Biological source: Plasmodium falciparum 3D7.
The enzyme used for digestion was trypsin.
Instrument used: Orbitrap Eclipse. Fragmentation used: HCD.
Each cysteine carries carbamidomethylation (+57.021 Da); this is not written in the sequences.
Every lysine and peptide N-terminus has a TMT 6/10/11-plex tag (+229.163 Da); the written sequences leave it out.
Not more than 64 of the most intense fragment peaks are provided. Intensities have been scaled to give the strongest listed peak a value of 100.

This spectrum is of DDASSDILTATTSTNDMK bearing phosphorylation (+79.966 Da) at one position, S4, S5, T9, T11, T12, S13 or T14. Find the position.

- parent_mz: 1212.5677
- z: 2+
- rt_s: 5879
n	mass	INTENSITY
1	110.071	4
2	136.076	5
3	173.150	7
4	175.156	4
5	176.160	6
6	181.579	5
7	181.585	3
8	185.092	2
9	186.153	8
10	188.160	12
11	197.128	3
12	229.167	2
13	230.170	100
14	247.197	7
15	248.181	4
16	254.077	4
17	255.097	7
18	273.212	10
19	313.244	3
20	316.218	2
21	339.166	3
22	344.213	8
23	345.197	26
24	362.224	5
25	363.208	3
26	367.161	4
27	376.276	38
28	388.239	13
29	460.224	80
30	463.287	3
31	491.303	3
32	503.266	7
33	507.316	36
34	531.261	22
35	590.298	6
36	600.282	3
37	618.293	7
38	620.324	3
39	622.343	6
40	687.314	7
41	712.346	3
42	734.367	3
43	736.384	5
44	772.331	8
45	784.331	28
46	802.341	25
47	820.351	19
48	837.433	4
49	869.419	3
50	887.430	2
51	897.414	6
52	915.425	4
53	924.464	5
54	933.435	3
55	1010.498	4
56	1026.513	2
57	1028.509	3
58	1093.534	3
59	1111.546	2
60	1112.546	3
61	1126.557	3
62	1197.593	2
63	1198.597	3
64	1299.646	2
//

On the basis of y8 at 1126.557 and y9 at 1197.593, the site that fits is T9, not T11. y8 at 1126.557 and y9 at 1197.593 can be matched with the modification on T9, but not with it on T12. T9 fits b6 at 820.351 and b7 at 933.435; the alternative, S5, fails to. The peptide is DDASSDILT[Phospho]ATTSTNDMK, with the modification on T9.

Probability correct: 0.90
Runners-up: DDASS[Phospho]DILTATTSTNDMK	0.05
What each peak is for the first candidate: 376.276 (y1), 507.316 (y2), 622.343 (y3), 736.384 (y4), 837.433 (y5), 924.464 (y6), 1126.557 (y8), 1197.593 (y9), 345.197 (b1), 460.224 (b2), 531.261 (b3), 618.293 (b4), 820.351 (b6), 933.435 (b7), 590.298 (y9-H2O++), 600.282 (b4-H2O), 687.314 (b5-H2O), 802.341 (b6-H2O), 915.425 (b7-H2O), 1028.509 (b8-H2O), 503.266 (a3), 230.170 (cleaved tag), 1198.597 (y9 isotope)